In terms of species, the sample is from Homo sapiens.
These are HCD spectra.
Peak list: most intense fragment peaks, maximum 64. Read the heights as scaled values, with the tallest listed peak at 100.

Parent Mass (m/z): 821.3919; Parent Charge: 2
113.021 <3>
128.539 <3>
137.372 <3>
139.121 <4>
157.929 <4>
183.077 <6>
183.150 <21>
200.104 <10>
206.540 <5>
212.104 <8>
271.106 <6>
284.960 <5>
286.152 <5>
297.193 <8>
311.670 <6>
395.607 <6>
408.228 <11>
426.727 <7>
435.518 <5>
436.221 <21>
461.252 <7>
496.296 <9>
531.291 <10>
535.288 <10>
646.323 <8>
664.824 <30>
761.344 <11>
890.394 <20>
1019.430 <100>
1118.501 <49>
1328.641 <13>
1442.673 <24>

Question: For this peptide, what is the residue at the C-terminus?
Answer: Arginine (R).

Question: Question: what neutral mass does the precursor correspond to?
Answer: 1640.769 Da, from (m/z − 1.00728) × 2.

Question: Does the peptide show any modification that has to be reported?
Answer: None.

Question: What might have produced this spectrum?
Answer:
1. AQGGPIVEEDDEINR (secure, 99%)

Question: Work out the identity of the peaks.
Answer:
  1019.430 y8
  1118.501 y9
  664.824 y11^2+
  1442.673 y13
  890.394 y7
  1328.641 y11
  761.344 y6
  200.104 b2
  531.291 y4
  212.104 internal-GGP
  646.323 y5
  183.077 b2-NH3

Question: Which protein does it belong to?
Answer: Homocysteine-responsive endoplasmic reticulum-resident ubiquitin-like domain member 1 protein (HERPUD1, Q15011), residues 248 to 262.

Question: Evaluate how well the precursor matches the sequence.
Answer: The m/z should be 821.3894 in theory, so the error is +3.1 ppm.

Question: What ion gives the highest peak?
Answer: The ion y8 accounts for m/z 1019.430: the last 8 residues (EEDDEINR), charge 1+.

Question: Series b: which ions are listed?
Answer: b2.